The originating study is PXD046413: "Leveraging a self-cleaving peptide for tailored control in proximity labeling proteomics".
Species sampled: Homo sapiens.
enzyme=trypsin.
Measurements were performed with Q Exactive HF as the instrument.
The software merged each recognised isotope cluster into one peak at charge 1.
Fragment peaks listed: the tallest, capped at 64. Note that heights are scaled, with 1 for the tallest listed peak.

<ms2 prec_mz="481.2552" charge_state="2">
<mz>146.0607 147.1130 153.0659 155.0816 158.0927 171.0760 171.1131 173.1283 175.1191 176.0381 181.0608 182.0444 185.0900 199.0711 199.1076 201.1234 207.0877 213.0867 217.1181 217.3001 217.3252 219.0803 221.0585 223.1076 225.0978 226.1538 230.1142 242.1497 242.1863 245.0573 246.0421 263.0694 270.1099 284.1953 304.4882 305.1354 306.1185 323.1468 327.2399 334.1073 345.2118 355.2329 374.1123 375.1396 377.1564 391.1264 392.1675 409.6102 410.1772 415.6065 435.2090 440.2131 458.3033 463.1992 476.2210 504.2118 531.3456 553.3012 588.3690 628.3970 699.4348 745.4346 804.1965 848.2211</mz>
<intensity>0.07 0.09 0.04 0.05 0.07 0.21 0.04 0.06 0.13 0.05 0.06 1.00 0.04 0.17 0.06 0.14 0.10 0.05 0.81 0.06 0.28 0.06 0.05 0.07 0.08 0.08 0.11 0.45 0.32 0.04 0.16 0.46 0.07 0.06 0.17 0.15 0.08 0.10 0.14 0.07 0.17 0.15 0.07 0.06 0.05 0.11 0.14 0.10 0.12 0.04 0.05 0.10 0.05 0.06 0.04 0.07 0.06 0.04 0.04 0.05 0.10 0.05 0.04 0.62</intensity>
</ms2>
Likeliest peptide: DM(+15.99)AGLLKPT (confident)
Calculated mass: 960.4950 Da | Error: +0.9 ppm | Intensity explained: 35% | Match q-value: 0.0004 | From protein: Pyruvate carboxylase, mitochondrial (PC, P11498) | Taxon: Homo sapiens | Observed mass: 960.496 Da | Cleavage: one end was not made by the enzyme | Residues whose order the peaks leave open: D1-M2, P8-T9
Peak labels:
199.07: b2-CH4SO
199.11: y2-H2O
217.12: y2
242.15: internal AGL
245.06: b2-H2O
263.07: b2
270.11: b3-CH4SO
284.20: internal GLL
334.11: b3
345.21: y3
355.23: internal AGLL
391.13: b4
440.21: b5-CH4SO
458.30: y4
504.21: b5
553.30: b6-CH4SO
628.40: y6
699.43: y7